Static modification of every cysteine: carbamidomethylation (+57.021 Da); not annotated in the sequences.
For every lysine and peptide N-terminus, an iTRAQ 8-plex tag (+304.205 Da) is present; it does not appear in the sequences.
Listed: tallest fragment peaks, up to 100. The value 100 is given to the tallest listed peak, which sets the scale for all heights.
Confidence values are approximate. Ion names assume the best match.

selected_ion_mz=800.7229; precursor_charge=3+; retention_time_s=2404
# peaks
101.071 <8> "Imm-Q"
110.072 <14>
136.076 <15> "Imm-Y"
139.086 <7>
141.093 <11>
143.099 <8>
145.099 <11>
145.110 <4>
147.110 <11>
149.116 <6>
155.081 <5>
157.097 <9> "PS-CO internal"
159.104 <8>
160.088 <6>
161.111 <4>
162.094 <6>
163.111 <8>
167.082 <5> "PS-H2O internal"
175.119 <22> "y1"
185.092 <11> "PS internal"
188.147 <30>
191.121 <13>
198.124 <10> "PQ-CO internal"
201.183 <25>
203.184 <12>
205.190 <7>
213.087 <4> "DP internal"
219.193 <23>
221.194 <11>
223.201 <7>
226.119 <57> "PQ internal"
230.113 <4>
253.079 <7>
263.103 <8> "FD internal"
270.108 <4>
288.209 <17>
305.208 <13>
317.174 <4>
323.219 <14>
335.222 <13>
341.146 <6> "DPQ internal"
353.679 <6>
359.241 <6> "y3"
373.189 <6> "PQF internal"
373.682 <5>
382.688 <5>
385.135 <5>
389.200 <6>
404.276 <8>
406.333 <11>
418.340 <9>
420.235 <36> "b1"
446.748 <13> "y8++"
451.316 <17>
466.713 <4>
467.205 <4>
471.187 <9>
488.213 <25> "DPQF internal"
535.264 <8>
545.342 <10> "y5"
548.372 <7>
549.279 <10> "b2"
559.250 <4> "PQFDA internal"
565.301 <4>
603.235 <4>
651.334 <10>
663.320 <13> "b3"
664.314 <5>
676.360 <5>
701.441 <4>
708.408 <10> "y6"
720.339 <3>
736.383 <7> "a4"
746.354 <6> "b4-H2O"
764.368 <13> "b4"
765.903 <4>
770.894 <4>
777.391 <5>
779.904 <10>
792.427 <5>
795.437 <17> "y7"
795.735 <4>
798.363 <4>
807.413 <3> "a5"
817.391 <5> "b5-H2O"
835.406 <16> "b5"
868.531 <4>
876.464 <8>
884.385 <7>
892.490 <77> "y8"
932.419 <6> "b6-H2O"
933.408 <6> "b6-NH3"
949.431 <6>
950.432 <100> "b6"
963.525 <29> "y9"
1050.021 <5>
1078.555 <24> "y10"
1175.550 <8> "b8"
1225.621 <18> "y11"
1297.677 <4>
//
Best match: DENTADPQFDAPSYSVAIR
Certainty: confident
Other candidates: none
Modified residues: only the fixed ones | Intensity explained: 54% | Bonds covered: 15 of 18 | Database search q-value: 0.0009 | From protein: Cadherin domain-containing protein (C7M84_013426, A0A423SW38) | Residues: 135-153 | Organism: Penaeus vannamei | Residues whose order the peaks leave open: P7-Q8, S15-V16, A17-I18

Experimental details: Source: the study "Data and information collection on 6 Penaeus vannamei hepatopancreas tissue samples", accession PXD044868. Species: Penaeus vannamei. Hepatopancreas protein extraction, iTRAQ labelling of pooled subgroups (3 per group), LC-MS/MS on a Q Exactive HF. Sample conditions: material: hepatopancreas; treatment: white spot syndrome virus infection; time: 12 h post infection. Proteolytic enzyme: trypsin. Measured on Q Exactive HF.